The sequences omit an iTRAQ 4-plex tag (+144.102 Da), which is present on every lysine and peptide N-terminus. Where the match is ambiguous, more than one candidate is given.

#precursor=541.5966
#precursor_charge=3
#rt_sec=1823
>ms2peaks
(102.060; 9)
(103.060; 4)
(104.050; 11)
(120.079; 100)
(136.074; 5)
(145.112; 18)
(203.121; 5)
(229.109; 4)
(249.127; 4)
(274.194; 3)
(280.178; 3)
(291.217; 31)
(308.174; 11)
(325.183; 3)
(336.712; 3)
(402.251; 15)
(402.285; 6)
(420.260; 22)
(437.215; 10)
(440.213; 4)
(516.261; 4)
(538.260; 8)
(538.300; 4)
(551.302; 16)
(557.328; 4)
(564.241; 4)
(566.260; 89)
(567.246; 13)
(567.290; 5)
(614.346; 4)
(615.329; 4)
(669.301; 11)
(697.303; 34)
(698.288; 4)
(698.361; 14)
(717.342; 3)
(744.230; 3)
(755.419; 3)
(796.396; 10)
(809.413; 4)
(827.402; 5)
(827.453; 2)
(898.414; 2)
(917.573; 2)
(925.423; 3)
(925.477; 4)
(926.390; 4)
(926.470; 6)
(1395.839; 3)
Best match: YEEMVEFMEK
Confidence: confident
Theoretical neutral mass: 1621.7612 Da
Matched intensity: 78%
Cleavages seen: 9 of 9
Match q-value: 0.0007
Measured neutral mass: 1621.768 Da
Stretches of unproven order: none
Ion assignments:
291.217  y1
420.260  y2
551.302  y3
698.361  y4
827.402  y5
926.470  y6
308.174  b1
437.215  b2
566.260  b3
697.303  b4
925.423  b6
274.194  y1-NH3
402.251  y2-H2O
809.413  y5-H2O
280.178  a1
538.260  a3
669.301  a4
104.050  imm(M)
120.079  imm(F)
136.074  imm(Y)
145.112  whole tag

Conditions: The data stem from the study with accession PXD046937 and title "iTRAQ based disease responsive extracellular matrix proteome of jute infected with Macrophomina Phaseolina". The analysed material came from Corchorus olitorius. The study asks how the extracellular matrix (cell wall) proteome of jute seedlings changes over time after infection with the stem rot fungus Macrophomina phaseolina. An uninfected control and samples taken at 24, 48 and 96 hours post infection were labelled with iTRAQ 4-plex, pooled, split by SCX into eight fractions and analysed by LC-MS/MS, with four biological replicates described. Conditions of this sample: run type: fraction series; material: seedling extracellular matrix; extract: CaCl2-extracted cell wall proteins; itraq mix: uninfected control (114), Macrophomina phaseolina infected 24 h (115), 48 h (116), 96 h (117); fraction: SCX fraction 6. The digestion used trypsin. Instrument: TripleTOF 6600.